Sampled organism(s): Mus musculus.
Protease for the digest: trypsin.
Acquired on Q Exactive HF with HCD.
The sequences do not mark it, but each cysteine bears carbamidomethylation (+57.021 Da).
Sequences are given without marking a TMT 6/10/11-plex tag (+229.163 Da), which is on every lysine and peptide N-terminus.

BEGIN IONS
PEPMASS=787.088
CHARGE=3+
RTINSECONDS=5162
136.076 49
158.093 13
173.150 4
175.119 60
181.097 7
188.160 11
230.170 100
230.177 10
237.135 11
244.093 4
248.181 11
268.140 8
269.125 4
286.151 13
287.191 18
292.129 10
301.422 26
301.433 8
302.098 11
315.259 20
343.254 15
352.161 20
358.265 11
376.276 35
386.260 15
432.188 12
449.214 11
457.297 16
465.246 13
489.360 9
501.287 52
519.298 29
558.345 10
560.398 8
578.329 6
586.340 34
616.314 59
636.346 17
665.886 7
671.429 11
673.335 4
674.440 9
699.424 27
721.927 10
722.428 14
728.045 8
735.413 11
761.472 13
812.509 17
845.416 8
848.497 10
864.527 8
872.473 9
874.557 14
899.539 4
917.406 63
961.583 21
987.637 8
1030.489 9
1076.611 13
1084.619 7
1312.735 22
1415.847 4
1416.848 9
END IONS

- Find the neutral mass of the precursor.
  The expression (m/z − 1.00728) × 3 evaluates to 2358.242 Da.

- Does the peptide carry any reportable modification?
  Yes. Modification(s): deamidation on N4.

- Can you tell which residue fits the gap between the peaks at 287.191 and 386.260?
  Difference 99.069, in line with valine (V) (residue mass 99.068).

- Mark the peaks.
  136.076 -> immonium Y, 158.093 -> y1-NH3+, 175.119 -> y1+, 230.170 -> whole tag, 286.151 -> y2-NH3+, 287.191 -> b1+, 292.129 -> internal YQ, 302.098 -> internal N[+0.9840]GE, 358.265 -> a2+, 386.260 -> b2+, 449.214 -> y3-NH3+, 501.287 -> b3+, 616.314 -> b4+, 636.346 -> y5+, 673.335 -> b5+, 721.927 -> y12++, 722.428 -> y12++ isotope, 735.413 -> y6+, 848.497 -> y7+, 872.473 -> y15++, 917.406 -> b7+, 961.583 -> y8+, 1030.489 -> b8+, 1076.611 -> y9+, 1312.735 -> y11-NH3+

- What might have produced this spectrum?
  GVDN[+0.9840]GEDIPRDLLVGIYQR (0.99)

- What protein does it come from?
  IQ motif and SEC7 domain-containing protein 2 (Iqsec2, Q5DU25), residues 907 to 925.

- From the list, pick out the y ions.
  y1, y5, y6, y7, y8, y9, y12 and y15.

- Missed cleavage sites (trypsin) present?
  The sequence shows 1: after R10.

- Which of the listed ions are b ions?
  b1, b2, b3, b4, b5, b7 and b8.